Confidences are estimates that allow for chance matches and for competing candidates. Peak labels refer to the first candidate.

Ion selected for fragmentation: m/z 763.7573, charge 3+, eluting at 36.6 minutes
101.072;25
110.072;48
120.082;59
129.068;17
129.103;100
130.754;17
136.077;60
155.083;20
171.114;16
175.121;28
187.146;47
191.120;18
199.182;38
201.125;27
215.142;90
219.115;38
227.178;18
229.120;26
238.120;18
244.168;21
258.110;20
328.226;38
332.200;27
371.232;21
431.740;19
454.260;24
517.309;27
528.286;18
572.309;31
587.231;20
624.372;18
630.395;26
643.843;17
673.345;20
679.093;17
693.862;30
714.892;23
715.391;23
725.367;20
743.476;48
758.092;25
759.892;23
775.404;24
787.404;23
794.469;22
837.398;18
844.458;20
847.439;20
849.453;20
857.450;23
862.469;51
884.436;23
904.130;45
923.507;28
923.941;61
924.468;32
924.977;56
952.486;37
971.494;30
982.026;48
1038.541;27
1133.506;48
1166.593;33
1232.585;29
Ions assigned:
175.121  y1
454.260  y4
624.372  y6
794.469  y8
923.507  y9
1038.541  y10
1166.593  y11
924.977  y18^2
215.142  b2
328.226  b3
219.115  y4-17^2
187.146  a2
758.092  precursor-17^3
101.072  Imm-Q
110.072  Imm-H
Candidate: TLILGVGNELLQDEGLGIHAAR (90%)
Theoretical neutral mass: 2288.2488 Da
Precursor mass error: +0.5 ppm
Explained intensity: 28%
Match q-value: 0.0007
Protein match: Hydrogenase maturation protease (DEACI_0831, A0A8S0W6V5)
Location: 9-30
Protein's organism: Acididesulfobacillus acetoxydans
Measured neutral mass: 2288.250 Da

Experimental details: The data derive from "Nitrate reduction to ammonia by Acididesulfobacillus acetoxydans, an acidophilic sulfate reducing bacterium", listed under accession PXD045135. The analysed material came from Acididesulfobacillus acetoxydans. Sample conditions: strain: DSM 29876; material: cells; medium: anoxic basal medium with glycerol and yeast extract; time: mid-exponential phase; treatment: nitrate as electron acceptor (20 mM nitrate). The sample was digested using trypsin. Measured on Orbitrap Exploris 480 (HCD).